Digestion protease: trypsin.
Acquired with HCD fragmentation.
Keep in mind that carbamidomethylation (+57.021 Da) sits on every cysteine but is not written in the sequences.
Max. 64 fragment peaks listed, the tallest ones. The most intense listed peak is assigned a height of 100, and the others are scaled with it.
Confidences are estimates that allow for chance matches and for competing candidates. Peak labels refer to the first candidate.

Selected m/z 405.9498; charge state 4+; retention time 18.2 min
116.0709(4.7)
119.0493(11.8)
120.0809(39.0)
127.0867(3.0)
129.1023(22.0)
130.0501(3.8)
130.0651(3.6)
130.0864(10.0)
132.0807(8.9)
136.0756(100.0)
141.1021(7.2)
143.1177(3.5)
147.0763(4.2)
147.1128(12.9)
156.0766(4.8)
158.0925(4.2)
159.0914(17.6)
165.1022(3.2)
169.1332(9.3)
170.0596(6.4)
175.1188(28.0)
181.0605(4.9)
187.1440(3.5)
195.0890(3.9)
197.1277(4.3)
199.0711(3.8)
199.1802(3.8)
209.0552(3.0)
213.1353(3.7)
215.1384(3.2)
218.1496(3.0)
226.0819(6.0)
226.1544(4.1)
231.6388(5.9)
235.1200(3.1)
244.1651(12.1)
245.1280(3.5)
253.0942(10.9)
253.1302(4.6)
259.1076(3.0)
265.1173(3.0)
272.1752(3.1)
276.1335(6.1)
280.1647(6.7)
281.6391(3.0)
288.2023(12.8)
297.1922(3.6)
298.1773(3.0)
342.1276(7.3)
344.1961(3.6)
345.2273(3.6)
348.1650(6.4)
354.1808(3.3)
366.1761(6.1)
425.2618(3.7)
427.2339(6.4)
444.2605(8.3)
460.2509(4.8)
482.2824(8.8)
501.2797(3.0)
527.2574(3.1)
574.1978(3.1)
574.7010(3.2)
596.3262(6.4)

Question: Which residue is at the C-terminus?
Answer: Arginine, R.

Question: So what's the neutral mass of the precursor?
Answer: The expression (m/z − 1.00728) × 4 evaluates to 1619.770 Da.

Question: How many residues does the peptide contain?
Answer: Residues: 13.

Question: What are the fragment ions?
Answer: 175.1188 -> y1 +R | 288.2023 -> y2 +I | 425.2618 -> y3 +H | 213.1353 -> y3++ | 482.2824 -> y4 +G | 596.3262 -> y5 +N | 276.1335 -> b2 +FQ | 158.0925 -> y1-NH3 | 354.1808 -> y6-H2O++ | 259.1076 -> b2-NH3 | 187.1440 -> internal-TL-CO | 195.0890 -> internal-GH | 197.1277 -> internal-TL-H2O | 215.1384 -> internal-TL | 120.0809 -> imm. F | 136.0756 -> imm. Y

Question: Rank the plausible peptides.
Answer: FQTLYENENGHIR - secure, 99%

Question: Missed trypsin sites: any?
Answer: Count: 0.

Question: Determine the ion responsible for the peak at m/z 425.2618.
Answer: m/z 425.2618 is identified as y3, representing the last 3 residues (HIR), charge 1+.

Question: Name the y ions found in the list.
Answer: y1, y2, y3, y4 and y5.

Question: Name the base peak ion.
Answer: That's imm. Y at m/z 136.0756, in other words the immonium ion of tyrosine.